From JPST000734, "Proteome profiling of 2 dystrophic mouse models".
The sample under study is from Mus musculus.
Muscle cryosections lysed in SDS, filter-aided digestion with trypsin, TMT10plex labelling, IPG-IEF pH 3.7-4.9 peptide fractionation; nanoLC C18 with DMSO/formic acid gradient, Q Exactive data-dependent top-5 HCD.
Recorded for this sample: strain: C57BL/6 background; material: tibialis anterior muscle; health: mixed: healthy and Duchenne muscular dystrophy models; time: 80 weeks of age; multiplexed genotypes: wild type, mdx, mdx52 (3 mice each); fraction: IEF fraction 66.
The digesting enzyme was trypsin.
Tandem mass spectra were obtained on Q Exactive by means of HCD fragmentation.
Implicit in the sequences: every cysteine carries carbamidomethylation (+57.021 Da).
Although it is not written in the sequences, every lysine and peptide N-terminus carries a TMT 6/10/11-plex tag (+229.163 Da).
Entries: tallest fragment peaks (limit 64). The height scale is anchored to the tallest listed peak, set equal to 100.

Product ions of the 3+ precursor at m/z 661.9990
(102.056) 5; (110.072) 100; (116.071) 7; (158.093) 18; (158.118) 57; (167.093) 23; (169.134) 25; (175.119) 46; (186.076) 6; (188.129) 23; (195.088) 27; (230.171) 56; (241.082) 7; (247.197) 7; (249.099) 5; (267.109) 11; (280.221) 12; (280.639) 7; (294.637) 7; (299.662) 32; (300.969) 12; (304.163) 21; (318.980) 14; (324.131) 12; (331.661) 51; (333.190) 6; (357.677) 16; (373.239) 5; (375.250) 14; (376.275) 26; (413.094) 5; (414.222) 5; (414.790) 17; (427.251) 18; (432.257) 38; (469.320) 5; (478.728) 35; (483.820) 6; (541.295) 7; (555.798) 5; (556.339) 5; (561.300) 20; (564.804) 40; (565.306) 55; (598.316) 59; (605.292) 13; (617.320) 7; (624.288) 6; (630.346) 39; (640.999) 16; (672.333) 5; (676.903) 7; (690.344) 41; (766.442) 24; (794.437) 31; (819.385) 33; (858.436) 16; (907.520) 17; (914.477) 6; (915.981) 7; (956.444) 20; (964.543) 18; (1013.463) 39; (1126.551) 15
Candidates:
1) M(ox)NNGPVLGHEEEVGTR [firm, 99%]
Modified residues: oxidation on M1 | Formula: C79[13C]4H135N24[15N]O29S | Calculated mass: 1982.9683 Da | Precursor mass error: +3.5 ppm | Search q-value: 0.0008 | Protein match: Type 2 lactosamine alpha-2,3-sialyltransferase (St3gal6, Q8VIB3) | Species: Mus musculus | Stretches of unproven order: M1-N3, G4-V6, G14-T15
Assignments: 110.072 Imm-H; 598.316 b4-CH4SO; 230.171 intact tag; 175.119 y1; 690.344 y6; 1013.463 y9; 432.257 y4; 478.728 y8^2+; 819.385 y7; 794.437 b6-CH4SO; 956.444 y8; 561.300 y5; 427.251 b2-CH4SO; 964.543 b8-CH4SO; 158.093 y1-NH3; 907.520 b7-CH4SO; 858.436 b6; 1126.551 y10; 605.292 b3; 324.131 int(GHE); 541.295 b3-CH4SO; 333.190 y3; 102.056 Imm-E; 672.333 y6-H2O